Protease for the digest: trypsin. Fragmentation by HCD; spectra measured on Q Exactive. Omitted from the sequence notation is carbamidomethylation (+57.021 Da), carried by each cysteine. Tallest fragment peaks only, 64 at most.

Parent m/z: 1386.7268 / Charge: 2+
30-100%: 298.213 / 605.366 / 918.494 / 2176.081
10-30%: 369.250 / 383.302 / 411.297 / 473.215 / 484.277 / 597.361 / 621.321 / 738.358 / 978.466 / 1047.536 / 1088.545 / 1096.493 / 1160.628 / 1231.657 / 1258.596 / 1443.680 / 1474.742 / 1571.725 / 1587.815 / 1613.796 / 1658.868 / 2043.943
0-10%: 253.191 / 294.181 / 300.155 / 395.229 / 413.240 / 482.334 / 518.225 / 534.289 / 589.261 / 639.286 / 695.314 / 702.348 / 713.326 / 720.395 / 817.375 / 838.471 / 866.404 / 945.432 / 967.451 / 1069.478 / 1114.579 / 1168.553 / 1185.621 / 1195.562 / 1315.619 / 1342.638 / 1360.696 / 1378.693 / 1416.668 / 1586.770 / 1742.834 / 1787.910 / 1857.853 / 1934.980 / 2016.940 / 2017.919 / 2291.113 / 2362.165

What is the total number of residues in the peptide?
26 residues in total.

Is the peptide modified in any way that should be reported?
No, there is none to report.

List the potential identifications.
IALIADPGSFEALNEALEPTDPLTFK (prob. 0.99)

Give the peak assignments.
y8: 918.494
y5: 605.366
b3: 298.213
y20: 2176.081
y9: 1047.536
y20 2+: 1088.545
int. ALIA: 369.250
y11: 1231.657
y13: 1474.742
b6: 597.361
y10: 1160.628
y14: 1587.815
b4: 411.297
y15: 1658.868
a4: 383.302
int. LIAD: 413.240
y12: 1360.696
y3: 395.229
y16: 1787.910
y21: 2291.113
int. PGSFE: 518.225
y2: 294.181
y17: 1934.980
b12: 1185.621
int. PGSFEA: 589.261
int. IAD: 300.155
b11: 1114.579
y6: 720.395
b5: 482.334
y22: 2362.165
b9: 838.471